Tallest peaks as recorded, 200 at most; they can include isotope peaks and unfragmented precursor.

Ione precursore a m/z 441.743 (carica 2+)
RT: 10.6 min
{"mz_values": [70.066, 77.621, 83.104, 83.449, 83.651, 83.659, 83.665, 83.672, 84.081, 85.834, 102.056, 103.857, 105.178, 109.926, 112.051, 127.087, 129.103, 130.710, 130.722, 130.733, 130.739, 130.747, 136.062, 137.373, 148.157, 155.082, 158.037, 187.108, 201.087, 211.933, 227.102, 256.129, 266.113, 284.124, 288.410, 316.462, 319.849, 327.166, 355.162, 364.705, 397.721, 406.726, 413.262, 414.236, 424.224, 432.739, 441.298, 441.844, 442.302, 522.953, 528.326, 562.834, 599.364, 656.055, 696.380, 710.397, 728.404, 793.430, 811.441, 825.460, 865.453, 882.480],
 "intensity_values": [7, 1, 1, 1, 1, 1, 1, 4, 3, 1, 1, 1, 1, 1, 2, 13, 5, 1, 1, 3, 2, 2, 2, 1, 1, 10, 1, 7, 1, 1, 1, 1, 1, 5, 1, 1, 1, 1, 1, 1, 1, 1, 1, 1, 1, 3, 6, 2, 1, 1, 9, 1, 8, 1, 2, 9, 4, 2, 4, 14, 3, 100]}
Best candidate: GPEAGRKPA (99%)
Intensity explained: 80%; Bond coverage: 6 of 8; Protein: Protein PRRC2A (PRRC2A, P48634); Residues: 895-903; Neutral mass: 881.471 Da
Matched peaks: 187.108 = y2, 528.326 = y5, 599.364 = y6, 728.404 = y7, 364.705 = y7++, 825.460 = y8, 155.082 = b2, 284.124 = b3, 355.162 = b4, 696.380 = b7, 793.430 = b8, 710.397 = y7-H2O, 266.113 = b3-H2O, 127.087 = a2, 256.129 = a3, 327.166 = a4, 432.739 = parent-H2O++, 882.480 = parent, 201.087 = internal EA, 227.102 = internal PE, 413.262 = internal AGRK, 70.066 = Imm-P, 84.081 = Imm-K-NH3, 102.056 = Imm-E

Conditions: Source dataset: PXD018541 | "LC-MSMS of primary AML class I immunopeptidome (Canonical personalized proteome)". The sample comes from Homo sapiens. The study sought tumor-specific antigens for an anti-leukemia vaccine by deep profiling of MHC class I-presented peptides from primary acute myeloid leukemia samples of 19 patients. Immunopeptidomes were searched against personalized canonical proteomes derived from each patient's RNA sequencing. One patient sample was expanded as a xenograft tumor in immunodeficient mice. Sample conditions: material: xenograft tumor from NSG mouse; clinical group: acute myeloid leukemia; extract: MHC class I peptides. A protease was not used on the sample before the peptides were measured. The mass spectrometer was Q Exactive HF.